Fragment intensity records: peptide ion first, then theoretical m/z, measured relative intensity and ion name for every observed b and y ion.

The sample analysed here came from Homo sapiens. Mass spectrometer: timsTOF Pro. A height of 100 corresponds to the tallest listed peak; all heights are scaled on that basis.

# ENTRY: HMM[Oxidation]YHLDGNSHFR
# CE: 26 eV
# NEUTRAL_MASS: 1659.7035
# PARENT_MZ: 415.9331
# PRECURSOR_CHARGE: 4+
peak_mz      Relative     ion
======================================
269.107      100          b2
273.643      78           y4^2
322.187      8            y2
359.175      79           y6^2
459.246      57           y3
472.691      51           b7^2
473.230      61           y8^2
501.202      80           b8^2
546.278      41           y4
579.205      26           b4
717.343      35           y6
832.370      42           y7
945.454      35           y8

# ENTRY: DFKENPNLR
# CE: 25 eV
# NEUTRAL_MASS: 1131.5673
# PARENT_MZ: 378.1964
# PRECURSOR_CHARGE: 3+
peak_mz      Relative     ion
======================================
250.153      22           y4^2
288.203      64           y2
307.174      39           y5^2
402.246      75           y3
435.743      68           y7^2
499.299      100          y4
520.240      33           b4
613.342      17           y5
634.283      29           b5
742.384      19           y6

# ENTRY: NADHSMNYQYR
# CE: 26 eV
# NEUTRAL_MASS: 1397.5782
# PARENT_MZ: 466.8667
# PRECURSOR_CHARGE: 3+
peak_mz      Relative     ion
======================================
338.182      28           y2
372.177      64           y5^2
438.173      9            b4
466.241      52           y3
467.180      35           b8^2
525.205      22           b5
607.256      39           y9^2
629.304      100          y4
642.775      39           y10^2
656.246      24           b6
743.347      32           y5
770.289      21           b7
874.388      29           y6
933.352      25           b8
961.420      19           y7

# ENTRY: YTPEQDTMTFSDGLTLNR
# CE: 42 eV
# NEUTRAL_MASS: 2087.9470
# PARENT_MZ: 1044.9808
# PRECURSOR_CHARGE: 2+
peak_mz      Relative     ion
======================================
265.118      60           b2
289.162      33           y2
491.214      25           b4
503.294      59           y4
616.378      40           y5
619.272      40           b5
673.399      100          y6
788.426      19           y7
835.347      36           b7
875.458      46           y8
966.387      53           b8
1022.527     40           y9
1123.574     9            y10
1214.503     65           b10
1254.615     7            y11
1355.662     32           y12
1416.562     36           b12
1598.748     47           y14

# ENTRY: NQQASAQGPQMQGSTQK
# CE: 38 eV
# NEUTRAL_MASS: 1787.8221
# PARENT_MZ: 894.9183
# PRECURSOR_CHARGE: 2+
peak_mz      Relative     ion
======================================
371.167      71           b3
376.219      69           y3
442.204      100          b4
520.273      55           y5
529.237      49           b5
600.274      98           b6
648.331      69           y6
728.332      79           b7
779.372      60           y7
785.354      53           b8
1004.483     94           y9
1010.465     71           b10
1061.504     83           y10
1141.505     41           b11
1189.563     68           y11
1260.600     49           y12
1347.632     38           y13
1413.618     34           b14

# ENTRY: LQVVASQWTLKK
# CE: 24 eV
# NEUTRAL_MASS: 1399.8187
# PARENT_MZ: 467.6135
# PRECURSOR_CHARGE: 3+
peak_mz      Relative     ion
======================================
242.150      96           b2
341.218      61           b3
388.292      70           y3
489.340      62           y4
511.324      100          b5
675.419      52           y5
890.509      18           y7
912.494      18           b8
961.547      24           y8

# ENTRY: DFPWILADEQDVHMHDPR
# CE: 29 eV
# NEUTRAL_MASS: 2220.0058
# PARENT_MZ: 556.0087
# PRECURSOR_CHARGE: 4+
peak_mz      Relative     ion
======================================
272.172      74           y2
387.199      43           y3
446.216      51           y7^2
524.258      44           y4
567.759      57           y9^2
655.298      100          y5
659.319      54           b5
725.312      62           y12^2
792.357      41           y6
891.425      36           y7
1006.452     30           y8
1134.511     37           y9

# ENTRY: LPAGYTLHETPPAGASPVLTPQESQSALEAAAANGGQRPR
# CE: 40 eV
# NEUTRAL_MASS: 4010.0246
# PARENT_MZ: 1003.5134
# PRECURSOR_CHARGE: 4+
peak_mz      Relative     ion
======================================
674.848      32           b13^2
738.878      62           b15^2
782.394      100          b16^2
830.920      53           b17^2
842.430      38           y17^2
880.454      59           b18^2
926.492      32           y9
936.996      36           b19^2
982.499      39           b9
987.520      41           b20^2
1019.507     28           y20^2
1070.031     41           y21^2
1083.547     27           b10
1126.573     48           y22^2
1224.633     42           y24^2
1563.780     31           b16

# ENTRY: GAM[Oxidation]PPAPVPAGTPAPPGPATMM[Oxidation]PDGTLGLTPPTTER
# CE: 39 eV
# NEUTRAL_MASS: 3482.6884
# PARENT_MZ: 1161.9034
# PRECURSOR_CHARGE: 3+
peak_mz      Relative     ion
======================================
541.244      59           b6
603.310      26           y5
700.362      47           y6
727.878      39           y14^2
737.365      85           b8
801.410      100          y7
834.418      54           b9
866.916      32           y16^2
905.455      26           b10
1063.524     37           b12
1078.522     67           y21^2
1084.600     63           y10
1127.048     58           y22^2
1162.567     52           y23^2
1231.614     42           b14
1328.667     37           b15
1374.173     63           y28^2
1507.752     48           y31^2